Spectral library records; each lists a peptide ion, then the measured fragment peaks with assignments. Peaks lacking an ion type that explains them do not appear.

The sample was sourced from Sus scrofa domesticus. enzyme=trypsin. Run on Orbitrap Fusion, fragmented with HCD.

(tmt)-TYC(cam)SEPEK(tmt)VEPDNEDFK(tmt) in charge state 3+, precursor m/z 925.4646
230.170 100 intact tag
303.222 6 a(1)
331.217 25 b(1)
376.275 24 y(1)
494.280 8 b(2)
523.343 52 y(2)
626.316 5 a(3)
638.370 11 y(3)
654.312 8 b(3)
727.372 21 b(8)++
741.340 8 b(4)
767.411 6 y(4)
776.905 14 b(9)++
777.407 15 b(9)++ isotope
812.471 9 PEK(tmt)VE internal
839.953 8 y(10)++
841.426 35 b(10)++
870.383 23 b(5)
881.453 24 y(5)
919.792 15 precursor-NH3+++
947.463 9 b(12)++
953.001 15 y(12)++
1093.533 30 y(7)
1096.476 6 b(7)
1126.522 12 b(15)++
1204.570 4 y(8)-H2O
1222.581 7 y(8)
1223.586 10 y(8) isotope
Probability: 99%

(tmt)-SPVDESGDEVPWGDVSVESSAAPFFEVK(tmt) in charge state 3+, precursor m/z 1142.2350
120.081 24 Imm-F
159.091 14 Imm-W
230.170 98 intact tag
317.202 18 b(1)
341.161 11 PWG internal
376.275 100 y(1)
456.186 49 PWGD internal
475.344 31 y(2)
521.238 13 PFFE internal
555.254 21 PWGDV internal
604.387 15 y(3)
628.347 26 b(4)
751.454 13 y(4)
757.393 13 b(5)
995.574 84 y(6)
1016.468 26 b(8)
1066.611 23 y(7)
1137.652 13 y(8)
1145.510 35 b(9)
1244.583 64 b(10)
1440.753 10 y(11)
Probability: 99%

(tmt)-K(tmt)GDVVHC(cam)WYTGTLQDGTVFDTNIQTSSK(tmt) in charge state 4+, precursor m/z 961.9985
110.071 9 Imm-H
120.081 30 Imm-F
216.098 11 TN internal
217.082 8 DT internal
230.170 83 intact tag
242.150 11 LQ internal
263.103 9 FD internal
329.182 7 TNI internal
364.151 8 FDT internal
376.276 84 y(1)
380.242 22 b(3)++
429.776 9 b(4)++
463.308 52 y(2)
479.311 16 b(5)++
547.840 29 b(6)++
550.339 72 y(3)
587.429 7 b(1)
587.974 9 b(11)+++
621.658 11 b(12)+++
627.855 51 b(7)++
651.386 100 y(4)
702.038 9 b(14)+++
720.893 25 b(8)++
740.383 13 b(15)+++
759.386 9 b(16)+++
759.475 29 b(3)
761.434 15 y(5)-H2O
762.421 35 y(5)-NH3
779.444 100 y(5)
802.425 40 b(9)++
843.944 20 b(10)-H2O++
852.949 12 b(10)++
858.543 10 b(4)
881.458 14 b(11)++
892.527 23 y(6)
913.452 10 b(20)+++
922.977 52 b(12)-H2O++
931.983 31 b(12)++
957.611 23 b(5)
979.519 12 b(13)-H2O++
988.526 21 b(13)++
1006.567 13 y(7)
1052.550 14 b(14)++
1094.671 12 b(6)
1107.617 8 y(8)
1110.067 11 b(15)++
1110.566 26 b(15)++ isotope
1180.592 27 b(17)-NH3++
1222.648 11 y(9)
Probability: 99%

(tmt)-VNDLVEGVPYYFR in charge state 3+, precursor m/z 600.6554
102.055 8 Imm-E
120.081 13 Imm-F
136.076 20 Imm-Y
158.092 6 y(1)-NH3
169.061 5 EG-H2O internal
175.119 22 y(1)
187.071 5 EG internal
197.128 2 VP internal
201.123 6 DL-CO internal
229.118 13 DL internal
230.170 38 intact tag
233.128 21 PY-CO internal
261.123 17 PY internal
286.140 4 VEG internal
301.243 4 a(1)
305.161 10 y(2)-NH3
322.187 6 y(2)
329.238 7 b(1)
343.161 11 NDL internal
373.187 8 y(5)++
424.186 9 PYY internal
443.282 8 b(2)
468.224 6 y(3)-NH3
485.250 13 y(3)
558.308 100 b(3)
643.397 4 a(4)
648.313 18 y(4)
671.392 68 b(4)
728.340 8 y(5)-NH3
742.464 4 a(5)
745.366 68 y(5)
770.460 24 b(5)
899.502 12 b(6)
901.456 13 y(7)
956.523 26 b(7)
1030.497 12 y(8)
1129.566 2 y(9)
Probability: 99%

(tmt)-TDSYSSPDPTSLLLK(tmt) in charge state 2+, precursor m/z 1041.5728
136.075 4 Imm-Y
230.170 100 intact tag
300.120 2 SPD internal
331.217 8 b(1)
376.276 77 y(1)
446.245 22 b(2)
489.360 17 y(2)
533.277 10 b(3)
602.444 10 y(3)
668.346 10 a(4)
678.328 3 b(4)-H2O
696.342 11 b(4)
783.374 9 b(5)
802.557 4 y(5)
842.408 6 a(6)
852.396 6 b(6)-H2O
870.407 11 b(6)
1000.662 33 y(7)
1033.061 4 precursor-NH3++
1082.486 30 b(8)
1212.739 6 y(9)
Probability: 99%

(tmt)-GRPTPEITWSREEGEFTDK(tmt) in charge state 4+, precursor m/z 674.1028
102.055 12 Imm-E
120.081 15 Imm-F
159.091 10 Imm-W
230.170 77 intact tag
376.275 100 y(1)
426.265 11 b(2)-NH3
434.247 14 b(6)++
491.302 17 y(2)
541.313 9 b(8)++
590.310 5 b(13)+++
592.348 17 y(3)
624.363 11 b(4)-NH3
634.350 7 b(9)++
669.852 9 precursor-NH3++++
739.417 14 y(4)
747.402 12 b(11)-NH3++
773.377 7 b(18)+++
773.711 14 b(18)+++ isotope
850.459 8 b(6)-NH3
857.412 11 y(12)++
867.487 5 b(6)
905.455 6 y(13)-NH3++
913.961 8 y(13)++
925.483 10 y(6)
969.485 6 b(15)-NH3++
969.975 14 y(14)-NH3++
978.486 8 y(14)++
1027.001 8 y(15)++
1027.505 14 y(15)++ isotope
1159.562 5 b(18)++
Probability: 99%